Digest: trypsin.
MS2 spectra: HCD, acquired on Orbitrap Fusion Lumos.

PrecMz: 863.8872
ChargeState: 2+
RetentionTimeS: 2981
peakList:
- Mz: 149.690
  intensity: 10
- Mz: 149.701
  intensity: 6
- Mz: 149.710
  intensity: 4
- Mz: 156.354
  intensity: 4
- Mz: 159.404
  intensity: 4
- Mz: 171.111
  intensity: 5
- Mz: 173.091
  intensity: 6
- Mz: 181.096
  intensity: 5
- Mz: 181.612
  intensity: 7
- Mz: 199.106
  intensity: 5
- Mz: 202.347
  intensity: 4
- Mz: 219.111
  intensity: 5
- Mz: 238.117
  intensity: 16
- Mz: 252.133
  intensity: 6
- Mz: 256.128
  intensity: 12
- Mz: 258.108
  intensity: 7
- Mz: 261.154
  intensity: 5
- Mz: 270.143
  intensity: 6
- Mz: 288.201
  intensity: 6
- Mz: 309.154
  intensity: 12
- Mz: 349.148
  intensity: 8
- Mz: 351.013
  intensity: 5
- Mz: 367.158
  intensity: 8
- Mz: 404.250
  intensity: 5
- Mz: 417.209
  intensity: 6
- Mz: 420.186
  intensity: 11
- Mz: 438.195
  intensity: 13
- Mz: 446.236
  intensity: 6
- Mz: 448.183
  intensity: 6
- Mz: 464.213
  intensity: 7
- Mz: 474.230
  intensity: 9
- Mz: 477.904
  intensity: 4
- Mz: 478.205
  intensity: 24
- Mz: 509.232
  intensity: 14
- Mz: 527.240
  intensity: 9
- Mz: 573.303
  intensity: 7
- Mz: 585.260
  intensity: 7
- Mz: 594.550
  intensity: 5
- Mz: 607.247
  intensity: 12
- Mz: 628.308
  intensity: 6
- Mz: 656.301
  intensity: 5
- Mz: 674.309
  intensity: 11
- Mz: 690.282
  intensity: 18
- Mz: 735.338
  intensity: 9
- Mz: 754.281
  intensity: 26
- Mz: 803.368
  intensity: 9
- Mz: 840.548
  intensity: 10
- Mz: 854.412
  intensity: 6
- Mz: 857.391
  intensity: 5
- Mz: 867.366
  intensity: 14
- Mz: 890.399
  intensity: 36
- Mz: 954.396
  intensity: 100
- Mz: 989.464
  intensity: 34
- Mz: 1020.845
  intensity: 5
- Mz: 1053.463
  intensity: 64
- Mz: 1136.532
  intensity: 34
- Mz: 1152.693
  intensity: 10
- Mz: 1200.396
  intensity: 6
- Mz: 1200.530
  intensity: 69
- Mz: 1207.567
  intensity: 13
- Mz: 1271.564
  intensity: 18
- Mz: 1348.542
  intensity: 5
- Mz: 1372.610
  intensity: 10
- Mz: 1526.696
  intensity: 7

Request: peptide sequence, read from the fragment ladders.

The 2+ precursor at m/z 863.8872 corresponds to a neutral mass of 1725.760 Da.

We read the y series from the C-terminus, starting from water plus a proton (19.018):
y2 261.154: +242.136 = tentatively E + L/I, or K + N, order unknown
y4 478.205: +217.051 = tentatively C(+57.02) + G, order unknown
y5 607.247: +129.042 = E
y6 754.281: +147.034 = M(+15.99)
y7 867.366: +113.085 = L/I
y8 954.396: +87.030 = S
y9 1053.463: +99.067 = V
y10 1200.530: +147.067 = F
y11 1271.564: +71.034 = A
y12 1372.610: +101.046 = T
y14 1526.696: +154.086 = tentatively G + P, order unknown
Last y -> MH+ (whole peptide): 200.07 = tentatively A + E, order unknown

b series, read from the N-terminus, starting from a proton (1.007):
b(n) 258.108: +257.101 = tentatively A + W, or C(+57.02) + P, or E + Q, order unknown
b(n) 527.240: +269.132 = a gap, not read here
b(n) 674.309: +147.069 = F

Given the precursor mass, the b ion at 258.108 and the y ion at 1526.696 break bonds that are 57.03 apart: G
Given the precursor mass, the b ion at 258.108 and the y ion at 1372.610 break bonds that are 97.06 apart: P

So far the sequence reads [gap 200.07]GPTAFVSLM(ox)E[gap 217.051][gap 242.136], with masses in place of the unread parts. Read L as L or I.

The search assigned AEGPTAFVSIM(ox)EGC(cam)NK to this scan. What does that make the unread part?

Gap 200.07 -> AE (200.080)
Gap 217.051 -> GC(cam) (217.052)
Gap 242.136 -> NK (242.138)
The whole peptide comes to 1725.770 Da, against 1725.760 measured.

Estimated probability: 99%
Ion assignments: y2 = 261.15, y4 = 478.21, y5 = 607.25, y6 = 754.28, y7 = 867.37, y8 = 954.40, y9 = 1053.46, y10 = 1200.53, y11 = 1271.56, y12 = 1372.61, y13^2+ = 735.34, y14 = 1526.70, b3 = 258.11, b6 = 527.24, b7 = 674.31, y6-CH4SO = 690.28, y7-CH4SO = 803.37, y8-CH4SO = 890.40, y9-CH4SO = 989.46, y10-CH4SO = 1136.53, y11-CH4SO = 1207.57, b5-H2O = 438.20, b6-H2O = 509.23, b7-H2O = 656.30, a2 = 173.09, internal PT-CO = 171.11, internal PT-H2O = 181.10, internal PT = 199.11, internal AF = 219.11, internal GPT-H2O = 238.12, internal PTA-H2O = 252.13, internal GPT = 256.13, internal PTA = 270.14, internal PTAF = 417.21